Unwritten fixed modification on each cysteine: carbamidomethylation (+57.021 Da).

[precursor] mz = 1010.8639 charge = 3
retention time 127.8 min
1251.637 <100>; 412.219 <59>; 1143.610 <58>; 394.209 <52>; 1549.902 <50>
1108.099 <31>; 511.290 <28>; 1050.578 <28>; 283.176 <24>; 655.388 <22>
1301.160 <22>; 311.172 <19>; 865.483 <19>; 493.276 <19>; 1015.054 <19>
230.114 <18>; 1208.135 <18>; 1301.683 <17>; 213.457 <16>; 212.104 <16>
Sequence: SLAGTVSEADAALDLDLLSTRFEGPALAAR, probability 0.90
Calculated mass: 3029.5669 Da | Explained intensity: 72% | Backbone bonds with an ion: 9 of 29 | Observed mass: 3029.570 Da | Order not fixed by the main ion series: S1-V6, A12-D14, L15-E23, G24-A26, L27-R30
Peak assignments:
1251.637 <100> y24(2+); 412.219 <59> b5-18; 1143.610 <58> y22(2+); 394.209 <52> ?; 1549.902 <50> ?
1108.099 <31> y21(2+); 511.290 <28> b6-18; 1050.578 <28> y20(2+); 283.176 <24> ?; 655.388 <22> y7
1301.160 <22> b26(2+); 311.172 <19> b4-18; 865.483 <19> y16(2+); 493.276 <19> ?; 1015.054 <19> y19(2+)
230.114 <18> internal-AGT; 1208.135 <18> y23(2+); 1301.683 <17> ?; 213.457 <16> ?; 212.104 <16> internal-AGT-18

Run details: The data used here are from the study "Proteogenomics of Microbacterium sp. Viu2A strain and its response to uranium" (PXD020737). Sample species: Microbacterium sp. Recorded for this sample: strain: Viu2A. The sample was digested using trypsin. Tandem mass spectra were obtained on Q Exactive HF.